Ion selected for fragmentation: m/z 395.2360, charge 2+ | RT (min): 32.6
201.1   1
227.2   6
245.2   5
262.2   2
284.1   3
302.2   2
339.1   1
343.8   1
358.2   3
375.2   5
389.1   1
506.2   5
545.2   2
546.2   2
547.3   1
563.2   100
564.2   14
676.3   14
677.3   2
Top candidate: LIGMISR
Est. probability: 0.99
Mods: none
Monoisotopic mass: 788.4578 Da
Explained intensity: 93%
Backbone bonds with an ion: 5 of 6
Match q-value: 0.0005
Neutral mass: 788.457 Da
Order taken from the database: S6-R7
Peak labels: {"y2 +SR": 262.2, "y3 +I": 375.2, "y4 +M": 506.2, "y5 +G": 563.2, "y6 +I": 676.3, "b2 +LI": 227.2, "b3 +G": 284.1, "y3-NH3": 358.2, "y5-H2O": 545.2, "y5-NH3": 546.2, "y5-NH3 13C": 547.3, "y5 13C": 564.2, "y6 13C": 677.3}

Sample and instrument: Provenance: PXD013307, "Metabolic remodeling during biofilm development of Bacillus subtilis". The analysed material came from Bacillus subtilis subsp. subtilis NCIB 3610 = ATCC 6051 = DSM 10. Conditions of this sample: strain: NCIB 3610; material: pellicle biofilm cells; time: 28 h. Protease for the digest: trypsin. Fragmentation method: HCD. Fragment masses are of low resolution, good to about 0.5 m/z.